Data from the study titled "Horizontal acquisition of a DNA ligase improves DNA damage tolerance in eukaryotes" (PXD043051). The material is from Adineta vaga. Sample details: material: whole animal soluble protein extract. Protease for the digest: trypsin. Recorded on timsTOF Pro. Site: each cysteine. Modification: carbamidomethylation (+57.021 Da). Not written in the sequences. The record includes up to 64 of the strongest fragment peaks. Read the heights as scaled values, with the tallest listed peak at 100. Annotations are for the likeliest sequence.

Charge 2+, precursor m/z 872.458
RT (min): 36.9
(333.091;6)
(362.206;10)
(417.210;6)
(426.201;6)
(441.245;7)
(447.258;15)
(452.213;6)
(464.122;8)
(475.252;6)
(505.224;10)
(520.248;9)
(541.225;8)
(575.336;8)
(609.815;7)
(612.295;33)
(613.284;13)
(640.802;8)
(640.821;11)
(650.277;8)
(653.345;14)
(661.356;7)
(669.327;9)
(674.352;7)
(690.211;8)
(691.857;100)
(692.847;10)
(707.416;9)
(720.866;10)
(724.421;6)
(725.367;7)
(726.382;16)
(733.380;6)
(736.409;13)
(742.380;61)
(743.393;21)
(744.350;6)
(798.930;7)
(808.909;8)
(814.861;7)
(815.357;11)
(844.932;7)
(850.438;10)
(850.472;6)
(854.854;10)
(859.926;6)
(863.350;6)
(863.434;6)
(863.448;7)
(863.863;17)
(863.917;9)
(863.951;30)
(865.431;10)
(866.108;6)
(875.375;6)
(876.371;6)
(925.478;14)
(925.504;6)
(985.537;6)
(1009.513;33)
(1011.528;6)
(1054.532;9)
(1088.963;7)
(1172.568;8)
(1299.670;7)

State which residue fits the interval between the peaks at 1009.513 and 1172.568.
Taking the difference yields 163.055, in agreement with tyrosine (Y), residue mass 163.063.

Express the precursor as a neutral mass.
1742.901 Da; that is (m/z − 1.00728) times 2.

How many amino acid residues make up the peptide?
It contains 15 residues.

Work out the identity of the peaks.
447.258  y4+
661.356  y6+
1009.513  y9+
1172.568  y10+
691.857  y12++
742.380  y13++
798.930  y14++
362.206  b3+
733.380  y13-H2O++
441.245  b4-H2O+
640.821  b11-NH3++
863.448  precursor-H2O++
863.951  precursor-NH3++
426.201  PNVD internal
541.225  PNVDD internal
669.327  PNVDDK internal

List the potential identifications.
1) FITPIYHPNVDDKGK: confident

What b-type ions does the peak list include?
b3.

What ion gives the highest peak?
For m/z 691.857, the assignment is y12++: the last 12 residues (PIYHPNVDDKGK), charge 2+.

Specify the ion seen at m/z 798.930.
m/z 798.930 represents y14++, namely the last 14 residues (ITPIYHPNVDDKGK), charge 2+.

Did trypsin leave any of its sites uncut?
1; cleavage was missed after K13.